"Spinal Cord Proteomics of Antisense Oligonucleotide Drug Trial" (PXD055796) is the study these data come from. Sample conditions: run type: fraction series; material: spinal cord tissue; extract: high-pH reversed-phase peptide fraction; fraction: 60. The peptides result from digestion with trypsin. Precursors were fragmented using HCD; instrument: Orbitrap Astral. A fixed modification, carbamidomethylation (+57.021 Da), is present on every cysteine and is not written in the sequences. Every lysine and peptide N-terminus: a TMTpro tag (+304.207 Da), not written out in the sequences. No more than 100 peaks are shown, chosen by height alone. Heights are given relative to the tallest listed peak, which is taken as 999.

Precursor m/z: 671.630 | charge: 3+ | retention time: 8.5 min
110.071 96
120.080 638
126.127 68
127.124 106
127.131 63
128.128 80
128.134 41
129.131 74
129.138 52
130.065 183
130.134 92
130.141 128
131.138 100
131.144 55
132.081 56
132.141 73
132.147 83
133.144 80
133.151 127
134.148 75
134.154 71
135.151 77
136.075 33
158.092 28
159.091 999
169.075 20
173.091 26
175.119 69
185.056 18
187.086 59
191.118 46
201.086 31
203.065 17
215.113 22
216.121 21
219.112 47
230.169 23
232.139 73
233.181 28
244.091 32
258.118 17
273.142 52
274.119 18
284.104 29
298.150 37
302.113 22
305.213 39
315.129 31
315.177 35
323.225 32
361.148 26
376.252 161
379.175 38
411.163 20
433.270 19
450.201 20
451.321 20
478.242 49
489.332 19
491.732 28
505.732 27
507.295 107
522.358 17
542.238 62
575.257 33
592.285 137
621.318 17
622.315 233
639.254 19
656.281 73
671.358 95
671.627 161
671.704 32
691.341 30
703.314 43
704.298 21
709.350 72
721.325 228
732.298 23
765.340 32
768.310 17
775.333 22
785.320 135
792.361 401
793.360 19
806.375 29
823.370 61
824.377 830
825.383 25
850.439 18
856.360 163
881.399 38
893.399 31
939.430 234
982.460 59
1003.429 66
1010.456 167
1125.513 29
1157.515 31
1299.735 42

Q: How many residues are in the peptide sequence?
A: 14 amino acid residues.

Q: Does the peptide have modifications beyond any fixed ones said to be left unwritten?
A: Yes, it carries oxidation on M12.

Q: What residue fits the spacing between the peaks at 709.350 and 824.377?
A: The spacing comes out at 115.027. That corresponds to aspartate (D), residue mass 115.027.

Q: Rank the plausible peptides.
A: AMDSDWFAENYM[+15.9949]GR (near certain, 99%)

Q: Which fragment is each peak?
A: immonium F = 120.080; reporter = 126.127; reporter = 127.124; reporter = 127.131; reporter = 128.128; reporter = 128.134; reporter = 129.131; reporter = 129.138; reporter = 130.134; reporter = 130.141; reporter = 131.138; reporter = 131.144; reporter = 132.141; reporter = 132.147; reporter = 133.144; reporter = 133.151; reporter = 134.148; reporter = 134.154; reporter = 135.151; immonium Y = 136.075; y1-NH3 = 158.092; immonium W = 159.091; int(AE-CO) = 173.091; y1 = 175.119; int(DS-H2O) = 185.056; int(FA-CO) = 191.118; int(AE) = 201.086; int(DS) = 203.065; y2-NH3 = 215.113; int(FA) = 219.112; y2 = 232.139; int(EN) = 244.091; int(DW-CO) = 274.119; int(DW) = 302.113; tag ion = 305.213; int(AEN) = 315.129; y3-CH4SO = 315.177; b1 = 376.252; y3 = 379.175; y4-CH4SO = 478.242; b2 = 507.295; y4 = 542.238; y5-CH4SO = 592.285; b3 = 622.315; y5-NH3 = 639.254; y5 = 656.281; parent^3 = 671.627; b4-H2O = 691.341; b4 = 709.350; y6-CH4SO = 721.325; y6 = 785.320; y7-CH4SO = 792.361; y7-CH4SO iso1 = 793.360; b5 = 824.377; b5 iso1 = 825.383; y7 = 856.360; y8-CH4SO = 939.430; a6 = 982.460; y8 = 1003.429; b6 = 1010.456; y9-CH4SO = 1125.513; b7 = 1157.515